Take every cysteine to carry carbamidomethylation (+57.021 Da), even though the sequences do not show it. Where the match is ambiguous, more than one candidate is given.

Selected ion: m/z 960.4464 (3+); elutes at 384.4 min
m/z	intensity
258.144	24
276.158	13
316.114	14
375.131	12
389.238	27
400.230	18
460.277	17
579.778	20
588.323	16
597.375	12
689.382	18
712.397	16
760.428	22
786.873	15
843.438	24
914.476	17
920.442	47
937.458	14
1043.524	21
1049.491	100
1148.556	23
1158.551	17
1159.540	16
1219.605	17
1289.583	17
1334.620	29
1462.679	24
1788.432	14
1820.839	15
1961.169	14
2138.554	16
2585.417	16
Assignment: AVIKNADMAEDMQQDAVECATQALEK
Chance of being right: 99%
Competing matches: none found
Modifications: only the fixed ones; Formula: C117H195N33O45S3; From protein: Dynein light chain (TRIADDRAFT_19810, B3RJW0); Residues the ladder does not order: A1-A6, T21-Q22, E25-K26
Ions assigned: 258.144 = y2-H2O, 276.158 = y2, 316.114 = internal AED, 375.131 = internal DMQ, 389.238 = y3, 460.277 = y4, 579.778 = b11++, 597.375 = b6, 689.382 = y6, 712.397 = b7, 760.428 = y7, 786.873 = y14-H2O++, 843.438 = b8, 914.476 = b9, 920.442 = y8, 1043.524 = b10, 1049.491 = y9, 1148.556 = y10, 1158.551 = b11, 1219.605 = y11, 1289.583 = b12, 1334.620 = y12, 1462.679 = y13

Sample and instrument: Taxonomy: Trichoplax sp. H2. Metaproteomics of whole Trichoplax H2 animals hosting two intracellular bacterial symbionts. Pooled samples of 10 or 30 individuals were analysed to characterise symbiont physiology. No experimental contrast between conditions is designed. Experimental condition: material: whole animals. Protein digestion was performed with trypsin. Spectra were recorded on Q Exactive using HCD fragmentation.